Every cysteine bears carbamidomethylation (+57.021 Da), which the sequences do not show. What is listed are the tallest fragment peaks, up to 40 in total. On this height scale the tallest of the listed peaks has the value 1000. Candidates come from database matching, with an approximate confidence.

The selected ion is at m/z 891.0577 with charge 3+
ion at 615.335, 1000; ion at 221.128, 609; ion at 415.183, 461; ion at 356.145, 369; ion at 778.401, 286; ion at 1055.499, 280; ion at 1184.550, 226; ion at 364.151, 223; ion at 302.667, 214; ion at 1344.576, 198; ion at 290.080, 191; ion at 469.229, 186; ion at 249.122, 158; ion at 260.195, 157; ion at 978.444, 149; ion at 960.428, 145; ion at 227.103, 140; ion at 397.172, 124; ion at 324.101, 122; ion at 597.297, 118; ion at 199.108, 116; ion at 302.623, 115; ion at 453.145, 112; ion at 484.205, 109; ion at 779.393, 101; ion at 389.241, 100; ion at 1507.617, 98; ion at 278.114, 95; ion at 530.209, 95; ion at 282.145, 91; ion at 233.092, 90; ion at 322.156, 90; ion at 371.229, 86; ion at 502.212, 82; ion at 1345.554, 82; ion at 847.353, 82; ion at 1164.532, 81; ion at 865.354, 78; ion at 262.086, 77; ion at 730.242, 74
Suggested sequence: TFDPTTDSIWYCEYNYPEELK
ID confidence: high, 99%
PTMs: only the fixed ones
Elemental formula: C122H167N25O41S
Monoisotopic mass: 2670.1472 Da
Mass error: +1.5 ppm
Bonds covered: 12 of 20
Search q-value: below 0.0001
Fragment annotation: y(5) = 615.335, a(2) = 221.128, int(DPTT) = 415.183, int(PEE) = 356.145, y(6) = 778.401, y(8) = 1055.499, y(9) = 1184.550, b(3) = 364.151, y(10) = 1344.576, int(CE) = 290.080, int(PEEL) = 469.229, b(2) = 249.122, y(2) = 260.195, b(9) = 978.444, b(9)-H2O = 960.428, int(PE) = 227.103, int(YC) = 324.101, int(PT) = 199.108, int(YCE) = 453.145, y(3) = 389.241, y(11) = 1507.617, int(YN) = 278.114, y(3)-H2O = 371.229, int(PTTDS) = 502.212, y(12)²⁺ = 847.353, b(10) = 1164.532, b(8) = 865.354, int(CE-CO) = 262.086

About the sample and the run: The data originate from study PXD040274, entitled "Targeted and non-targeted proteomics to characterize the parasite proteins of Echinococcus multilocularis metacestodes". Taxon: Echinococcus multilocularis. Recorded for this sample: material: metacestode vesicle tissue; method: nanoLC C18, Q Exactive, data-dependent label-free. Digestion protease: trypsin. Peptide fragmentation: HCD.